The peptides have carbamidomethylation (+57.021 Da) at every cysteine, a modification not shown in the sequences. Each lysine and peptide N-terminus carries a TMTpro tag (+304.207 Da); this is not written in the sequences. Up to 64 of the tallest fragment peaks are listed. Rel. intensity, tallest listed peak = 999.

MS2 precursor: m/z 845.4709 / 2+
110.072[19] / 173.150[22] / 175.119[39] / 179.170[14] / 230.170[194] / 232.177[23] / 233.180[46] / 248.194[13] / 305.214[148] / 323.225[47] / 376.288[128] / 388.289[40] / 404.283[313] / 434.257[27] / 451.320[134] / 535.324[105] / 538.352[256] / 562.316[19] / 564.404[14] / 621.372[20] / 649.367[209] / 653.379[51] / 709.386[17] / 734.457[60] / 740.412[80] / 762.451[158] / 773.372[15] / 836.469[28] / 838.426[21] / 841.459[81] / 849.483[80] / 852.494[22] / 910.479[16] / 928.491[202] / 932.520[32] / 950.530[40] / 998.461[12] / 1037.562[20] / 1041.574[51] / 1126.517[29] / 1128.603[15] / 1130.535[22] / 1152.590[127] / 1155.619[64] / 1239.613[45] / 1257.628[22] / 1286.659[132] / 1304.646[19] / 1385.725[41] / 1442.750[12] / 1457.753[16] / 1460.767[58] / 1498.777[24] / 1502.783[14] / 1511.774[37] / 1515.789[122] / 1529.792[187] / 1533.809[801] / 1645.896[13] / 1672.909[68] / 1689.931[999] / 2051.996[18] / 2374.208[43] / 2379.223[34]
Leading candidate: VMNISTSDSK [confident, 99%]
Mods: only the fixed ones
Calculated mass: 1688.9264 Da
Mass error: +0.5 ppm
Explained intensity: 62%
Cleavages seen: 9 of 9
Source protein: Plakophilin-2 (PKP2, A0A9F2NCH8)
Explained peaks:
305.214: tag ion
376.288: a1
404.283: b1
451.320: y1
535.324: b2
538.352: y2
621.372: a3
649.367: b3
653.379: y3
734.457: a4
740.412: y4
762.451: b4
836.469: p-18^2
841.459: y5
849.483: b5
910.479: y6-18
928.491: y6
932.520: b6-18
950.530: b6
1037.562: b7
1041.574: y7
1152.590: b8
1155.619: y8
1239.613: b9
1286.659: y9
1689.931: p

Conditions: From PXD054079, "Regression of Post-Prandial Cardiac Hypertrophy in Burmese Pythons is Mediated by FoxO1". Sample organism: Python bivittatus. Experimental condition: material: heart ventricle tissue; mixed: pooled feeding timepoints (TMT multiplex). Protein cleavage by trypsin. MS instrument: Q Exactive HF-X. Charge deconvolution was applied to those fragments whose charge was readable.